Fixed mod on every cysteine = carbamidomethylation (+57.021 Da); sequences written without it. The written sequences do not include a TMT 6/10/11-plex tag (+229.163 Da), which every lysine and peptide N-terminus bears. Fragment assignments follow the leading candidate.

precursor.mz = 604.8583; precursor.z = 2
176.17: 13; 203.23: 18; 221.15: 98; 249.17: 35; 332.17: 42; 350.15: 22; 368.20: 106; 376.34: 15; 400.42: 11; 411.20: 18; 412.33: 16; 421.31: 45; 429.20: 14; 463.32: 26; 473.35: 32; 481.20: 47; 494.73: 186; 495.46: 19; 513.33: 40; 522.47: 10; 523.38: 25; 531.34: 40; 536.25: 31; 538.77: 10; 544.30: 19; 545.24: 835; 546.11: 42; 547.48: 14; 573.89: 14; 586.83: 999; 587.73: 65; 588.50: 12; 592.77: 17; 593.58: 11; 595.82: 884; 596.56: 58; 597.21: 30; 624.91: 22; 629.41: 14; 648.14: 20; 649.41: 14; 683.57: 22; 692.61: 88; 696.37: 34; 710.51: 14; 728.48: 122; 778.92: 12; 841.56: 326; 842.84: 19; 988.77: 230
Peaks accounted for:
parent-H2O(2+) 595.82
b7 841.56
b8 988.77
b6 728.48
y3 368.20
y2 221.15
y4 481.20
b3 513.33
y7 696.37
y4-H2O 463.32
y3-H2O 350.15
Assignment: GLISGAIFTT - 0.99
Molecular formula: C53[13C]4H94N11[15N]O16
Precursor mass error: +0.4 ppm
Explained intensity: 40%
Bond coverage: 4 of 9
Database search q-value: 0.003
Protein match: Membrane carrier 4 (PAPYR_9238, M4QWA2)
Position in protein: 110-119
Taxon: Paratrimastix pyriformis
Peptide ends: one end was not made by the enzyme

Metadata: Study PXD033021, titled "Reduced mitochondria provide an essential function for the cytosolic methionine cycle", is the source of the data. This sample is of Paratrimastix pyriformis origin. Digestion: trypsin. Spectra were acquired by CID fragmentation; the instrument was Orbitrap Fusion. Low-resolution MS/MS; allow 0.5 m/z on fragment masses.